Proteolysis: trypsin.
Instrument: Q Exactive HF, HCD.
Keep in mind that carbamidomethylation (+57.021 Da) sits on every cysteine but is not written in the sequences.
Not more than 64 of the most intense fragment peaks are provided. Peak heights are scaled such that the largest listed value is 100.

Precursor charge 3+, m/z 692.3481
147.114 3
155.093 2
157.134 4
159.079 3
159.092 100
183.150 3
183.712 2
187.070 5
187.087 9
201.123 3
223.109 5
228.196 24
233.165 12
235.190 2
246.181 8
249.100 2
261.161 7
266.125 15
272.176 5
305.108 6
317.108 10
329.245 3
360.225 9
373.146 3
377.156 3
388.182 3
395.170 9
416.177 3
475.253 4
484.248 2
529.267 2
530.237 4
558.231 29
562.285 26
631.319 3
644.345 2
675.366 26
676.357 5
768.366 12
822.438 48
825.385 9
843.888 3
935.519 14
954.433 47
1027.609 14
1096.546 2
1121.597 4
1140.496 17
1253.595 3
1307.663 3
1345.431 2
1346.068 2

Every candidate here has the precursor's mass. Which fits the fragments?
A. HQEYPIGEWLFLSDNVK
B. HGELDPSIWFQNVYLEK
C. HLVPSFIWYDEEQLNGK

A.

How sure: very high
Peak labels: 147.114 (y_1+), 159.092 (imm(W)), 187.070 (GE internal), 201.123 (LS internal), 233.165 (LF-CO internal), 246.181 (y_2+), 249.100 (b_2-NH3+), 261.161 (LF internal), 266.125 (b_2+), 317.108 (SDN internal), 360.225 (y_3+), 377.156 (b_3-H2O+), 395.170 (b_3+), 416.177 (SDNV internal), 475.253 (y_4+), 530.237 (a_4+), 558.231 (b_4+), 562.285 (y_5+), 675.366 (y_6+), 768.366 (b_6+), 822.438 (y_7+), 825.385 (b_7+), 935.519 (y_8+), 954.433 (b_8+), 1121.597 (y_9+), 1140.496 (b_9+), 1253.595 (b_10+), 1307.663 (y_11+)